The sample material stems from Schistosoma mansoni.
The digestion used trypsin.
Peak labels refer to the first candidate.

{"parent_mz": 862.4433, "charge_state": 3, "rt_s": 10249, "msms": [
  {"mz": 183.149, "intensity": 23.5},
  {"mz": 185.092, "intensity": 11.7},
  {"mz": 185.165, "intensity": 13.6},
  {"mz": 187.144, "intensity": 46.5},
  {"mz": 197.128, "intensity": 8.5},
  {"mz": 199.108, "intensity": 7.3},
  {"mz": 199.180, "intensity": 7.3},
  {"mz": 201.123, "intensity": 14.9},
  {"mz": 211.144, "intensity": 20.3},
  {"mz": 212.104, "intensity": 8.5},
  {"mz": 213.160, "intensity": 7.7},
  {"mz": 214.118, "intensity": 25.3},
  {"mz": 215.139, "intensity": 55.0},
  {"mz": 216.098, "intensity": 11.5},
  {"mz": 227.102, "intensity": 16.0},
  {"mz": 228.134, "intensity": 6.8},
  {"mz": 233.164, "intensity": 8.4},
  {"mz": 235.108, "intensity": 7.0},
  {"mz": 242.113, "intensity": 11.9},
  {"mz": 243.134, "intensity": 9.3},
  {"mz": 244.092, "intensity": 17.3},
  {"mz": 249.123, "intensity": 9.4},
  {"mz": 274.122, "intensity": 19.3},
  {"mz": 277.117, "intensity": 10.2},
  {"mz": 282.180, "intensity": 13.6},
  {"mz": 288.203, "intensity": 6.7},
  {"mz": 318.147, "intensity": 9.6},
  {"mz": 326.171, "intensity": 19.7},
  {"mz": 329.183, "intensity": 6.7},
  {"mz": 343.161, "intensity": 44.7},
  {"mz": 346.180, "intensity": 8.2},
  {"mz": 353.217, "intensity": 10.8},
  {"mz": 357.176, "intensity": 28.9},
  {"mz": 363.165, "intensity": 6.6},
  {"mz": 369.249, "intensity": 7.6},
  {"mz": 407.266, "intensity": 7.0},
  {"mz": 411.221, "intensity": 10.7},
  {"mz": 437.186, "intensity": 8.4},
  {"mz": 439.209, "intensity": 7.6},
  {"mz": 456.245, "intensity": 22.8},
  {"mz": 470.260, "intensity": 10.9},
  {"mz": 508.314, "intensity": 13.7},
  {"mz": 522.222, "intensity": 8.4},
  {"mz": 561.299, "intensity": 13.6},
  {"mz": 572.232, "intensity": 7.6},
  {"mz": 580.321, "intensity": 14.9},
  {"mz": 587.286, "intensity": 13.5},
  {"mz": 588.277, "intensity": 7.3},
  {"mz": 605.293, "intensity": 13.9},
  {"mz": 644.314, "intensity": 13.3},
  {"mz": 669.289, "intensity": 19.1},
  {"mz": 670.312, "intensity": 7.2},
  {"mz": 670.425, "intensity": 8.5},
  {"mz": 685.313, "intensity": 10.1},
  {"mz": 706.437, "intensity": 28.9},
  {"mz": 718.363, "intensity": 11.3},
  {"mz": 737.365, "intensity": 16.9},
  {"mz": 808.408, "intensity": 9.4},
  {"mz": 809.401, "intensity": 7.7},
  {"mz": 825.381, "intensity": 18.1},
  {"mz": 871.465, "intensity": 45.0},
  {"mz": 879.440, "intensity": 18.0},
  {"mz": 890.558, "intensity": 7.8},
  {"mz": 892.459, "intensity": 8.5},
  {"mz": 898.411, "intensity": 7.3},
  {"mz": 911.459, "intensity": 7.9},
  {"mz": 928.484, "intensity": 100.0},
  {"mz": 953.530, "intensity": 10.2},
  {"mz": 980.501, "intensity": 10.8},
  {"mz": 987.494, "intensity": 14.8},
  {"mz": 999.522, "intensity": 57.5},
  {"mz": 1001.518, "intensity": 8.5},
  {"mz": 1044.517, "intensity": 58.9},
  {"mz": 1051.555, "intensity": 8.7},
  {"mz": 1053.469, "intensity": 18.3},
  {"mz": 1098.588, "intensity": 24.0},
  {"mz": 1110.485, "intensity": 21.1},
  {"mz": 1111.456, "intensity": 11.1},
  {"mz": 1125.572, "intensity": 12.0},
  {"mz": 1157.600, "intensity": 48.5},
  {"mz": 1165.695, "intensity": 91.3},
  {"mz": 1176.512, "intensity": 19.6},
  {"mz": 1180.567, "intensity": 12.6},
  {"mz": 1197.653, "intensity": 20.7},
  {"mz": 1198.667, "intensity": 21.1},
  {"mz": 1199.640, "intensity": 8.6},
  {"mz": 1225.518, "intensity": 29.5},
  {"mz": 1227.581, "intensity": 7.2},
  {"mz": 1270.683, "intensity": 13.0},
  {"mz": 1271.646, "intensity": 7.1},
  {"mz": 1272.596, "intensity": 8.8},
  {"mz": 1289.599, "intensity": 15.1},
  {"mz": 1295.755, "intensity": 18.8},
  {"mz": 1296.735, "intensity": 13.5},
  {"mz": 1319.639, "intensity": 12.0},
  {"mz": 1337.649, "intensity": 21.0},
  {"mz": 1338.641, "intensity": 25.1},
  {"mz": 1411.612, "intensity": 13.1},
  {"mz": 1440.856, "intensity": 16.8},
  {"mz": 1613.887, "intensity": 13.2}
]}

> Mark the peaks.
- 288.203: y2 +IR
- 561.299: y5 +GES
- 871.465: y8 +PNV
- 928.484: y9 +G
- 999.522: y10 +A
- 1098.588: y11 +V
- 1197.653: y12 +V
- 1296.735: y13 +V
- 243.134: b2 +EI
- 605.293: b5 +TNF
- 1176.512: b11
- 1289.599: b12 +L
- 911.459: y9-NH3
- 326.171: b3-H2O
- 587.286: b5-H2O
- 215.139: a2
- 228.134: int VAG
- 329.183: int ITN
- 363.165: int TNF
- 369.249: int VVVA

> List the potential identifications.
1. EITNFIDDGGNLVVVAGPNVGESIR, confident

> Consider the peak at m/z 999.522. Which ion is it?
You are looking at y10 at m/z 999.522, which corresponds to the last 10 residues (AGPNVGESIR), charge 1+.

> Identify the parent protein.
Dolichyl-diphosphooligosaccharide--protein glycosyltransferase 48 kDa subunit (G4V7R9), residues 92 to 116.

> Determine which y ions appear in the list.
y2, y5, y8, y9, y10, y11, y12 and y13.

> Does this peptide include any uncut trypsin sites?
No missed cleavages.